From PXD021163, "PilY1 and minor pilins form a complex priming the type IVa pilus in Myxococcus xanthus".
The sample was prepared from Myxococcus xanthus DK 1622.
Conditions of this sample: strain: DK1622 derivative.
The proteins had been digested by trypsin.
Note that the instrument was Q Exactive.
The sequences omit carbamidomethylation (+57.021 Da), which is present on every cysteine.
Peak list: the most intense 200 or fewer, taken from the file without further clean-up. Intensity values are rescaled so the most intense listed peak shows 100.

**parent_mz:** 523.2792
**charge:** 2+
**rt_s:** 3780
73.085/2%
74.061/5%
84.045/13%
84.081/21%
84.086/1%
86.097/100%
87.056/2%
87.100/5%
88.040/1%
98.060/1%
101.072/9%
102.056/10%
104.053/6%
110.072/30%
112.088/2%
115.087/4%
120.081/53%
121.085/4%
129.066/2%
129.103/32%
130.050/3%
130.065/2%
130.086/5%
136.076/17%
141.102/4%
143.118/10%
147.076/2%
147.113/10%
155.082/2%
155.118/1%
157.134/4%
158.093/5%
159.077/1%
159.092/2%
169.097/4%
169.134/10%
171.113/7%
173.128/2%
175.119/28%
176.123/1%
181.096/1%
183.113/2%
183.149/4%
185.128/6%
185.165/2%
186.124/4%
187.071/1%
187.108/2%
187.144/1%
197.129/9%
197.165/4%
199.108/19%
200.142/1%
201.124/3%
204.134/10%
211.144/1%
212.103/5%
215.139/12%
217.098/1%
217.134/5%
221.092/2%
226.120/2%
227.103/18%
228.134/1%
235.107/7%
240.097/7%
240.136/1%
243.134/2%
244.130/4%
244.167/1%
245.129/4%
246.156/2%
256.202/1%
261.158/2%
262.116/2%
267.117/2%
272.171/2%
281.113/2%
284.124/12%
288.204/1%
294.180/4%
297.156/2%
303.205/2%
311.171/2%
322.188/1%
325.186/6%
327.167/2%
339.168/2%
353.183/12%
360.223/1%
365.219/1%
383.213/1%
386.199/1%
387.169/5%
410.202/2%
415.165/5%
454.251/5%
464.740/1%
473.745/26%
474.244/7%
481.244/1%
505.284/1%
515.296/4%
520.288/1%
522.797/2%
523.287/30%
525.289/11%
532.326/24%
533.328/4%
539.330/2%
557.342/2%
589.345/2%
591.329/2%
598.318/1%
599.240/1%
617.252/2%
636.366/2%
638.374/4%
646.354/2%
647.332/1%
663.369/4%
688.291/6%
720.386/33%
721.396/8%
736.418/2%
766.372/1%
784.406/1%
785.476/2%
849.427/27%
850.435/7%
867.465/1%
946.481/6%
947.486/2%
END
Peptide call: VPEGMPFLR
Confidence: 99%
Modified residues: none; Formula: C48H76N12O12S; Theoretical neutral mass: 1044.5426 Da; Precursor error: +1.2 ppm; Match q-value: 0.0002; From protein: histidine kinase (MXAN_7398, Q1CVR8); Protein positions: 701-709; Taxon: Myxococcus xanthus; Measured neutral mass: 1044.544 Da
Labelled peaks:
y1 175.119
y2 288.204
y4 532.326
y5 663.369
y6 720.386
y7 849.427
y8 946.481
y8^2+ 473.745
b2 197.129
y1-NH3 158.093
y4-NH3 515.296
y8-H2O^2+ 464.740
a2 169.134
internal EG-CO 159.077
internal EG 187.071
internal PE-CO 199.108
internal PF-CO 217.134
internal PE 227.103
internal PF 245.129
internal FL 261.158
internal PEG 284.124
internal PEGM 415.165
Imm-E-H2O 84.045
Imm-L/I 86.097
Imm-E 102.056
Imm-M 104.053
Imm-R-NH3 112.088
Imm-F 120.081
Imm-L/I isotope 87.100
Imm-F isotope 121.085
y1 isotope 176.123
y8^2+ isotope 474.244
y4 isotope 533.328
y6 isotope 721.396
y7 isotope 850.435
y8 isotope 947.486